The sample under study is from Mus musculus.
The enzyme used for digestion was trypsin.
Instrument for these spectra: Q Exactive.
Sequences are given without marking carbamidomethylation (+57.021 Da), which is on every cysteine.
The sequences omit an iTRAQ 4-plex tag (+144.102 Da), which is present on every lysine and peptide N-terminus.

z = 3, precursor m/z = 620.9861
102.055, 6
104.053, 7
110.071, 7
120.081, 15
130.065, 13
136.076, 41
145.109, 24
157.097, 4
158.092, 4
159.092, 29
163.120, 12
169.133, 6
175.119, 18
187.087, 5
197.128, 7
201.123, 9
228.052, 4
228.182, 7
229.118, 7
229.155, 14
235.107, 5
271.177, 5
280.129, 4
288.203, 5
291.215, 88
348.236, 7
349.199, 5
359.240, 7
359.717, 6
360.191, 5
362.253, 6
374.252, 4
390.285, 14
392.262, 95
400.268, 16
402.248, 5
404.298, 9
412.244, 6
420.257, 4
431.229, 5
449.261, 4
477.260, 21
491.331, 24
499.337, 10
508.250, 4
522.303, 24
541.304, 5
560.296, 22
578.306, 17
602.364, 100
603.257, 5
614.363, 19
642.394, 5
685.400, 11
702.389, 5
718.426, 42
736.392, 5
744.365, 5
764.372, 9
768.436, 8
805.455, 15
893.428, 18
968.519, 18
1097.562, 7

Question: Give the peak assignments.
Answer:
102.055 → Imm-E
120.081 → Imm-F
136.076 → Imm-Y
145.109 → intact tag
158.092 → y1-NH3
159.092 → Imm-W
175.119 → y1
271.177 → y2-NH3
288.203 → y2
349.199 → b2
359.240 → y3
359.717 → y6^2
360.191 → int(PVY)
431.229 → int(PVYA)
449.261 → a3
477.260 → b3
522.303 → y4
560.296 → b4-H2O
578.306 → b4
718.426 → y6
805.455 → y7
893.428 → b6
968.519 → y8
1097.562 → y9

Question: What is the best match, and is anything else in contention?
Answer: GFQTWEYSPVYAIR
Estimated confidence: 99%

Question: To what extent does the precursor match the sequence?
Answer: The deviation from the calculated m/z of 620.9849 is +2.0 ppm.